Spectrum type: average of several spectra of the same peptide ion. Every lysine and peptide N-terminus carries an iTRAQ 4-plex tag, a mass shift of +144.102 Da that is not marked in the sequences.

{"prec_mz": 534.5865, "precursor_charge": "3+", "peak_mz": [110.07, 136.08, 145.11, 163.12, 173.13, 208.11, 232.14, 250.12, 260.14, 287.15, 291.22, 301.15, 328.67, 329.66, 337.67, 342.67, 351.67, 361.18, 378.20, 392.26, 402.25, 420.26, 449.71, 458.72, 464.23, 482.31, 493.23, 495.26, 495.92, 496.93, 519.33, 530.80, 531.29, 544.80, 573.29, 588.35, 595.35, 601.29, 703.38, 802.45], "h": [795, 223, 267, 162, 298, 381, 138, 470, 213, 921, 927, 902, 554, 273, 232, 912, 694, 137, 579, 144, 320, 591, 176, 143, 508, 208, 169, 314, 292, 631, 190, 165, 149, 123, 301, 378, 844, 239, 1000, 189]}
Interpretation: DFGHTVDS[+79.9663]VEK 99%
Mods: phosphorylation on S8; Chemical formula: C61[13C]6H105N16[15N]2O25P; Calculated monoisotopic mass: 1600.7378 Da; Intensity explained: 56%; From protein: Spectrin beta chain, erythrocytic (Sptb, P15508); Residues: 2027-2037
Assignments:
  110.07 H immonium
  145.11 tag ion
  232.14 a1
  260.14 b1
  291.22 y1
  301.15 b4²⁺
  342.67 b5-H2O²⁺
  351.67 b5²⁺
  402.25 y2-H2O
  420.26 y2
  449.71 b7-H2O²⁺
  458.72 b7²⁺
  464.23 b3
  493.23 b8-H3PO4²⁺
  519.33 y3
  573.29 a4
  588.35 y4-H3PO4
  601.29 b4
  703.38 y5-H3PO4
  802.45 y6-H3PO4

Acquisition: Taxonomy: Mus musculus. Dissociation method: HCD.